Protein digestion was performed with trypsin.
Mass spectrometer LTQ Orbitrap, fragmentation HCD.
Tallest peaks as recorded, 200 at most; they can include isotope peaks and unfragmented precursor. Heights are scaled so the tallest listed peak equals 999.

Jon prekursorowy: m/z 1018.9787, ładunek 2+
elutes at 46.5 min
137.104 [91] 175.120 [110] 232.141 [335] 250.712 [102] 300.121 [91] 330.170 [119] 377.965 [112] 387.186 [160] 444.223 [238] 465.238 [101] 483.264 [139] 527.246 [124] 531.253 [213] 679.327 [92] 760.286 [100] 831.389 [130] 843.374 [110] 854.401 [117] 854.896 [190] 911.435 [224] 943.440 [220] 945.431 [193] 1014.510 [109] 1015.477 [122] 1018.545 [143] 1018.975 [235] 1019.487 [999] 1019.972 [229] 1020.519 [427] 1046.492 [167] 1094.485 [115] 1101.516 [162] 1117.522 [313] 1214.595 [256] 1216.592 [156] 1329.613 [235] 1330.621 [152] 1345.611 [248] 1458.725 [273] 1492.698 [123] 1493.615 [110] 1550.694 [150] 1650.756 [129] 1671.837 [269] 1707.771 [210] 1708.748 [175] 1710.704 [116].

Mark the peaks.
mz,ion
232.14,y2
1214.60,y11
444.22,y4
1018.98,p(2+)
1329.61,y12
943.44,y8
531.25,y5
1707.77,y16
945.43,y18-H2O(2+)
854.90,y16(2+) isotope
1101.52,y10
387.19,b4
1330.62,y12 isotope
1650.76,y15
527.25,b6-H2O
1492.70,y13
330.17,b3
854.40,y16(2+)
1094.49,b11
175.12,y1
300.12,SPD internal

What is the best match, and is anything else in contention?
#1 (ac)-SSIGTGYDLSAHQFSPDGR (confidence 90%)

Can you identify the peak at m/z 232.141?
m/z 232.141 is labelled y2, which refers to the last 2 residues (GR), charge 1+.

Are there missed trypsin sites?
No.

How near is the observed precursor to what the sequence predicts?
From the calculated m/z, 1018.9691, an error of +9.5 ppm follows.